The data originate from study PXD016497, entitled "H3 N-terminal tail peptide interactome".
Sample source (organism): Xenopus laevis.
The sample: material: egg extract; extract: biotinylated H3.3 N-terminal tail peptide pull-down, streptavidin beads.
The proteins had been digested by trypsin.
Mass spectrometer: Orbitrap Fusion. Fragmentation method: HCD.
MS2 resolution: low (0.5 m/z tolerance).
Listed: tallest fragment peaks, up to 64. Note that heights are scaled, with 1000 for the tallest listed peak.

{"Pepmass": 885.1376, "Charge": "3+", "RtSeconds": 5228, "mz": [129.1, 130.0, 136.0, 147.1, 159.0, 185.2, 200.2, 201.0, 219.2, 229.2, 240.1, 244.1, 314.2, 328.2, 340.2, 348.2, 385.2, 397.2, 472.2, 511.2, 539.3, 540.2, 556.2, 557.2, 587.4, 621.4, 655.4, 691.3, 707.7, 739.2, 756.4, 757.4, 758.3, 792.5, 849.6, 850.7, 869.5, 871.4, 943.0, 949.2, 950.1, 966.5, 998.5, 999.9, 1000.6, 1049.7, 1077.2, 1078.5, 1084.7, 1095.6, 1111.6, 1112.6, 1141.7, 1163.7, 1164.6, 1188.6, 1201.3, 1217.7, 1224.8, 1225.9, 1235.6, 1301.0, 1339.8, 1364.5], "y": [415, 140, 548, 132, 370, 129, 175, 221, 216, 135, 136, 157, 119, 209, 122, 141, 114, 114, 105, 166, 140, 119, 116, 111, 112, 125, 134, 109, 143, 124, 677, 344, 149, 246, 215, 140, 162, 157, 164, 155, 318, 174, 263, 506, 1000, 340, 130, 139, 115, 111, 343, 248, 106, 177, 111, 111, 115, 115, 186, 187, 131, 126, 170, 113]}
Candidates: {"VDINNVTSLDSGVDIIEIPVKQER": 0.90}
Mods: none
Formula: C114H193N31O41
Precursor mass error: -2.3 ppm
Share of listed intensity explained: 30%
Cleavages seen: 9 of 23
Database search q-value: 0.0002
Taxon: Xenopus laevis
Neutral mass: 2652.391 Da
Annotated peaks:
869.5 → y7
998.5 → y8
1111.6 → y9
1224.8 → y10
1339.8 → y11
849.6 → y15++
999.9 → y18++
1049.7 → y19++
1163.7 → y21++
328.2 → b3
556.2 → b5
655.4 → b6
539.3 → b5-NH3
756.4 → y6 or b7
1112.6 → y9 isotope